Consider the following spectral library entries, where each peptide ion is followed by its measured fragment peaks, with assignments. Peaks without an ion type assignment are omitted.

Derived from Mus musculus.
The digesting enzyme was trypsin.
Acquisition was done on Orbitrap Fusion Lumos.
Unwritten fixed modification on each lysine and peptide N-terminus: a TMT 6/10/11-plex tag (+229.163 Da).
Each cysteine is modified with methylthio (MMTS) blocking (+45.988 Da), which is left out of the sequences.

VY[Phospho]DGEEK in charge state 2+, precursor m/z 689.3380
230.170(100) [whole tag]
301.243(15) [a1]
329.238(22) [b1]
376.275(44) [y1]
487.307(4) [y2-H2O]
505.318(20) [y2]
572.267(8) [b2]
634.360(5) [y3]
640.350(72) [prec-H3PO4 2+]
680.333(46) [prec-H2O 2+]
687.294(52) [b3]
691.382(64) [y4]
744.313(4) [b4]
806.409(10) [y5]
845.363(5) [a5]
873.357(17) [b5]
974.405(5) [a6]
1002.400(20) [b6]
1049.437(21) [y6]
Confidence in the match: confident, 99%

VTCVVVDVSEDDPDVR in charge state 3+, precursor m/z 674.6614
102.055(3) [Imm-E]
158.092(2) [y1-NH3]
159.112(2) [int. VS-CO]
169.097(2) [int. VS-H2O]
171.149(2) [int. VV-CO]
175.118(16) [y1]
187.107(13) [int. VS]
189.086(5) [int. SE-CO]
199.071(2) [int. SE-H2O]
199.144(3) [int. VV]
213.086(6) [int. DP]
215.102(12) [int. VD]
217.081(5) [int. SE]
230.170(12) [whole tag]
243.637(2) [y4 2+]
257.160(3) [y2-NH3]
274.187(92) [y2]
284.123(4) [int. DVS-H2O]
301.243(4) [a1]
302.134(2) [int. DVS]
312.155(2) [int. PDV]
314.171(8) [int. VVD]
329.238(9) [b1]
332.108(2) [int. SED]
372.187(2) [y3-NH3]
389.213(6) [y3]
430.285(8) [b2]
447.135(2) [int. SEDD]
469.240(5) [y4-NH3]
486.266(81) [y4]
551.288(4) [a3]
579.282(46) [b3]
601.293(15) [y5]
650.356(14) [a4]
678.351(100) [b4]
716.320(15) [y6]
749.424(5) [a5]
777.419(82) [b5]
827.351(2) [y7-H2O]
845.362(14) [y7]
876.487(9) [b6]
914.383(3) [y8-H2O]
932.394(41) [y8]
991.513(48) [b7]
1031.462(11) [y9]
1128.477(2) [y10-H2O]
1129.474(2) [y10-H2O isotope]
1146.489(12) [y10]
1245.557(5) [y11]
Confidence in the match: confident, 99%

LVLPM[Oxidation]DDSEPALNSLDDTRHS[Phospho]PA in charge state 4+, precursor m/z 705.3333
102.055(4) [Imm-E]
169.097(12) [y2-H2O]
187.107(11) [y2]
230.170(16) [whole tag]
245.095(7) [int. PM[Oxidation]]
256.129(3) [y3-H3PO4]
282.181(3) [int. PAL]
315.259(4) [a1]
343.254(15) [b1]
360.122(10) [int. PM[Oxidation]D]
396.224(3) [int. PALN]
414.327(4) [a2]
442.322(47) [b2]
475.149(14) [int. PM[Oxidation]DD]
527.411(5) [a3]
555.406(100) [b3]
647.266(4) [y5]
650.336(5) [y6-H3PO4]
691.224(3) [int. PM[Oxidation]DDSE]
703.308(3) [y12 2+]
738.365(14) [y14-H3PO4 2+]
748.319(3) [y6]
765.363(4) [y7-H3PO4]
787.353(11) [y14 2+]
799.495(3) [b5]
880.390(8) [y8-H3PO4]
895.386(5) [y16 2+]
978.365(3) [y8]
993.474(4) [y9-H3PO4]
1080.505(6) [y10-H3PO4]
1194.547(9) [y11-H3PO4]
1292.525(4) [y11]
1307.630(3) [y12-H3PO4]
Confidence in the match: confident, 98%